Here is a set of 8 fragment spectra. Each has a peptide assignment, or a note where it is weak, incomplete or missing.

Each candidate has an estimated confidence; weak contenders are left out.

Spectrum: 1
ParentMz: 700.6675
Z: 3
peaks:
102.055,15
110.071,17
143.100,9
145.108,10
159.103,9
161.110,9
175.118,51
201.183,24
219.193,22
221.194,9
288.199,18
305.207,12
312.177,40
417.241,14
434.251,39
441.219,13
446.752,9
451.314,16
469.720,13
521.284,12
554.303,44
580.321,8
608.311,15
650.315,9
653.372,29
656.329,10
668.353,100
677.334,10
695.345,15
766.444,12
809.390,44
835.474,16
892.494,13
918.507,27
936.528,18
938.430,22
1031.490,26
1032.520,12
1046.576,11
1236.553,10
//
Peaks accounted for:
| m/z | ion |
|---|---|
| 102.055 | immonium E |
| 110.071 | immonium H |
| 175.118 | y(1) |
| 312.177 | y(2) |
| 434.251 | b(1) |
| 441.219 | y(3) |
| 521.284 | b(2) |
| 554.303 | y(4) |
| 580.321 | a(3) |
| 608.311 | b(3) |
| 653.372 | y(5) |
| 677.334 | b(4)-H2O |
| 695.345 | b(4) |
| 766.444 | y(6) |
| 809.390 | b(5) |
| 835.474 | y(7)-H3PO4 |
| 936.528 | y(8)-H3PO4 |
| 938.430 | b(6) |
| 1236.553 | b(9)-H3PO4 |
Candidate: [+304.2054]-ESSSNEQTS[+79.9663]LVLEHR
Confidence: 95%
Chemical formula: C76[13C]7H139N25[15N]O35P
Bond coverage: 12 of 14
Observed mass: 2098.981 Da

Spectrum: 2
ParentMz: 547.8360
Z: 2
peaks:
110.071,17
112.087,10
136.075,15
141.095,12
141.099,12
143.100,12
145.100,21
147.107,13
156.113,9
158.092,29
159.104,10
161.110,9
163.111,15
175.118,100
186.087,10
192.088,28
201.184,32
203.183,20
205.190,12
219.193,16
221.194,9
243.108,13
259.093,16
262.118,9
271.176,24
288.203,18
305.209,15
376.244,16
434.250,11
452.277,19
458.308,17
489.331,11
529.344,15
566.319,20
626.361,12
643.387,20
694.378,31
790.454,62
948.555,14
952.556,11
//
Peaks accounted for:
| m/z | ion |
|---|---|
| 112.087 | immonium R-NH3 |
| 158.092 | y(1)-NH3 |
| 175.118 | y(1) |
| 186.087 | int NA |
| 243.108 | int NAG |
| 271.176 | y(2)-NH3 |
| 288.203 | y(2) |
| 305.209 | whole tag |
| 452.277 | b(1) |
| 458.308 | y(4) |
| 529.344 | y(5) |
| 566.319 | b(2) |
| 626.361 | y(6)-NH3 |
| 643.387 | y(6) |
| 694.378 | b(4) |
Candidate: [+304.2054]-FNAGLLR
Confidence: 99%
Chemical formula: C43[13C]7H83N14[15N]O12
Bond coverage: 6 of 6
Observed mass: 1093.657 Da

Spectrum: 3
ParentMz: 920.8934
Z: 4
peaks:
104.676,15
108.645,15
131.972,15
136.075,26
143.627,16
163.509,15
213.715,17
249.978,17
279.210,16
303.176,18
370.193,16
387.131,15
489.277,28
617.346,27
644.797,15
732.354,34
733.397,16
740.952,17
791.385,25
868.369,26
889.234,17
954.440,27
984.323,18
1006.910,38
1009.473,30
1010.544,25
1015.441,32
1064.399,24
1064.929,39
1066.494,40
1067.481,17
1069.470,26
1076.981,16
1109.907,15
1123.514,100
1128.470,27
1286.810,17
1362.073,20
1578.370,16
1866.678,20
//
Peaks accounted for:
| m/z | ion |
|---|---|
| 136.075 | immonium Y |
| 303.176 | y(2) |
| 489.277 | y(4) |
| 617.346 | y(5) |
| 732.354 | y(6) |
| 791.385 | b(7) |
| 868.369 | b(14)^2 |
| 954.440 | b(8) |
| 1006.910 | b(17)^2 |
| 1009.473 | y(9) |
| 1015.441 | b(18)-H3PO4^2 |
| 1066.494 | y(10) |
| 1069.470 | b(9) |
| 1123.514 | y(11) |
| 1128.470 | b(19)^2 |
Candidate: [+304.2054]-NSGGGGGYDQS[+79.9663]SQRGGYDQSSQGGGGYDQSVQR
Confidence: 45%
Other candidates: [+304.2054]-NSGGGGGYDQSS[+79.9663]QRGGYDQSSQGGGGYDQSVQR [40%]
Too few site-determining ions to place the modification firmly.
Observed mass: 3679.544 Da

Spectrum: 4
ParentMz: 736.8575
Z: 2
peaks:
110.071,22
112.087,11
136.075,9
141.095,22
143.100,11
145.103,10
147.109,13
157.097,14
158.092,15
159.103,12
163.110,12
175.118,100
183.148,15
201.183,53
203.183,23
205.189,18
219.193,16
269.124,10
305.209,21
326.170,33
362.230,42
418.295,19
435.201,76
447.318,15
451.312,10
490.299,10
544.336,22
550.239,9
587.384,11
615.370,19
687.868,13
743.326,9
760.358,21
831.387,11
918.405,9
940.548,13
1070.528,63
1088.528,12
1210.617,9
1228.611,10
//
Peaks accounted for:
| m/z | ion |
|---|---|
| 112.087 | immonium R-NH3 |
| 158.092 | y(1)-NH3 |
| 175.118 | y(1) |
| 305.209 | whole tag |
| 326.170 | int PID |
| 362.230 | b(1) |
| 435.201 | y(3) |
| 447.318 | a(2) |
| 544.336 | b(3)-H3PO4 |
| 550.239 | y(4) |
| 615.370 | b(4)-H3PO4 |
| 687.868 | parent-H3PO4^2 |
| 743.326 | y(6)-NH3 |
| 760.358 | y(6) |
| 831.387 | y(7) |
| 940.548 | b(7)-H3PO4 |
Candidate: [+304.2054]-GLS[+79.9663]APIDMER
Confidence: 99%
Chemical formula: C52[13C]7H102N16[15N]O22PS
Bond coverage: 6 of 9
Observed mass: 1471.700 Da

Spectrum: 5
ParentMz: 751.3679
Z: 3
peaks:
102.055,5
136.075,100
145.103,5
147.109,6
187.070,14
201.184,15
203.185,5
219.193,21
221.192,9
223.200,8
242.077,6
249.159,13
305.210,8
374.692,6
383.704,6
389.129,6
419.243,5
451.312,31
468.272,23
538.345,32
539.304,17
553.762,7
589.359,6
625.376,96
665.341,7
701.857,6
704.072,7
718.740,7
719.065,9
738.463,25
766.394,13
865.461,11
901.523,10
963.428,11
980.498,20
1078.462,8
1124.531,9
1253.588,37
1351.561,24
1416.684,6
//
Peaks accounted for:
| m/z | ion |
|---|---|
| 102.055 | immonium E |
| 136.075 | immonium Y |
| 187.070 | int GE |
| 305.210 | whole tag |
| 389.129 | int DSGE |
| 451.312 | y(1) |
| 468.272 | b(1) |
| 538.345 | y(2) |
| 539.304 | b(2) |
| 625.376 | y(3) |
| 665.341 | b(4)-H3PO4 |
| 738.463 | y(4) |
| 766.394 | b(5)-H3PO4 |
| 865.461 | b(6)-H3PO4 |
| 901.523 | y(5) |
| 963.428 | b(6) |
| 980.498 | b(7)-H3PO4 |
| 1078.462 | b(7) |
| 1124.531 | b(9)-H3PO4 |
| 1253.588 | b(10)-H3PO4 |
| 1351.561 | b(10) |
Candidate: [+304.2054]-YAGS[+79.9663]TVDSGEYLSSK[+304.2054]
Confidence: 80%
Other candidates: [+304.2054]-YAGST[+79.9663]VDSGEYLSSK[+304.2054] [15%]
Too few site-determining ions to place the modification firmly.
Observed mass: 2251.082 Da

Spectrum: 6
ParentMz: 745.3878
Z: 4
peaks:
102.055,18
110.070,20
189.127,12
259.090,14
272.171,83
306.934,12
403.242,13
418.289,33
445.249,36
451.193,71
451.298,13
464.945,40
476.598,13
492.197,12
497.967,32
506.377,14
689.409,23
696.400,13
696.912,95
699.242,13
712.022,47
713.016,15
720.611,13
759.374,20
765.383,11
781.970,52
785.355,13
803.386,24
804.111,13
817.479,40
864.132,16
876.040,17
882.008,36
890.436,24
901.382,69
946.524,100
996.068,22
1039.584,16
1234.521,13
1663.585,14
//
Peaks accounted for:
| m/z | ion |
|---|---|
| 102.055 | immonium E |
| 259.090 | int EE |
| 272.171 | y(2) |
| 418.289 | b(1) |
| 451.193 | y(7)^2 |
| 689.409 | b(4) |
| 696.912 | b(8)^2 |
| 781.970 | b(10)^2 |
| 785.355 | y(14)-NH3^2 |
| 817.479 | b(11)^2 |
| 882.008 | b(12)^2 |
| 901.382 | y(7) |
| 946.524 | b(13)^2 |
| 996.068 | b(14)^2 |
| 1039.584 | b(15)^2 |
Candidate: [+304.2054]-IAAEEAAK[+304.2054]VAAEEVSPSY[+79.9663]TTPR
Confidence: 50%
Other candidates: [+304.2054]-IAAEEAAK[+304.2054]VAAEEVSPSYTT[+79.9663]PR [30%]; [+304.2054]-IAAEEAAK[+304.2054]VAAEEVSPSYT[+79.9663]TPR [5%]
Too few site-determining ions to place the modification firmly.
Observed mass: 2977.522 Da

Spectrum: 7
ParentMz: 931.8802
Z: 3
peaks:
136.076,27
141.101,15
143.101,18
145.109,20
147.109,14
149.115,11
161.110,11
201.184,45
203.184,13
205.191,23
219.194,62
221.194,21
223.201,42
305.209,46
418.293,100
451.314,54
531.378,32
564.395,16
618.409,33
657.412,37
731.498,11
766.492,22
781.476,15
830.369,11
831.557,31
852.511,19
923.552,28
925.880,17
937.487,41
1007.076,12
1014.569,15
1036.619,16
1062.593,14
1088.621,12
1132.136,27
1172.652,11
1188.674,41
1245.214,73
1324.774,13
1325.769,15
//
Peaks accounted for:
| m/z | ion |
|---|---|
| 136.076 | immonium Y |
| 305.209 | whole tag |
| 418.293 | b(1) |
| 451.314 | y(1) |
| 531.378 | b(2) |
| 564.395 | y(2) |
| 618.409 | b(3) |
| 657.412 | y(6)^2 |
| 766.492 | y(4) |
| 781.476 | b(4) |
| 852.511 | b(5) |
| 923.552 | b(6) |
| 925.880 | parent-H2O^3 |
| 1007.076 | y(13)^2 |
| 1014.569 | b(13)^2 |
| 1036.619 | b(7) |
| 1088.621 | y(14)^2 |
| 1132.136 | y(15)^2 |
| 1188.674 | y(16)^2 |
Candidate: [+304.2054]-ILSYAALSELDK[+304.2054]DTTLK[+304.2054]
Confidence: 99%
Chemical formula: C105[13C]21H213N28[15N]3O38
Bond coverage: 11 of 16
Observed mass: 2792.619 Da

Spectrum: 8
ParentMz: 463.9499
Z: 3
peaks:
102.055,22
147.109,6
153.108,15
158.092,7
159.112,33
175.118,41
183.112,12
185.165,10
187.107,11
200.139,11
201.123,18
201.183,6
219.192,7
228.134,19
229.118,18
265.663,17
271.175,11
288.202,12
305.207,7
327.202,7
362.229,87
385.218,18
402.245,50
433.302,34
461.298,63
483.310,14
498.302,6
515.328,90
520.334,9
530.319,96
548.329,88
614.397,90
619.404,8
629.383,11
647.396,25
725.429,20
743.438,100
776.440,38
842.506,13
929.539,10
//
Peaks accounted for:
| m/z | ion |
|---|---|
| 102.055 | immonium E |
| 158.092 | y(1)-NH3 |
| 159.112 | int VS-CO |
| 175.118 | y(1) |
| 187.107 | int VS |
| 200.139 | int IN-CO |
| 201.123 | int VE-CO |
| 228.134 | int IN |
| 229.118 | int VE |
| 271.175 | y(2)-NH3 |
| 288.202 | y(2) |
| 327.202 | int VIN |
| 362.229 | b(1) |
| 385.218 | y(3)-NH3 |
| 402.245 | y(3) |
| 433.302 | a(2) |
| 461.298 | b(2) |
| 498.302 | y(4)-NH3 |
| 515.328 | y(4) |
| 520.334 | a(3) |
| 530.319 | b(3)-H2O |
| 548.329 | b(3) |
| 614.397 | y(5) |
| 619.404 | a(4) |
| 629.383 | b(4)-H2O |
| 647.396 | b(4) |
| 725.429 | y(6)-H2O |
| 743.438 | y(6) |
| 776.440 | b(5) |
| 842.506 | y(7) |
| 929.539 | y(8) |
Candidate: [+304.2054]-GVSVEVINLR
Confidence: 99%
Chemical formula: C54[13C]7H108N17[15N]O18
Bond coverage: 9 of 9
Observed mass: 1388.828 Da

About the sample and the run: Origin (species): Phaeodactylum tricornutum. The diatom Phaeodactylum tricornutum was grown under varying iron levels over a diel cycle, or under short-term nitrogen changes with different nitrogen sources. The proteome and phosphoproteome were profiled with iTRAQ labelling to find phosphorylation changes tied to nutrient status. Protease used: trypsin. Instrument | LTQ Orbitrap Velos.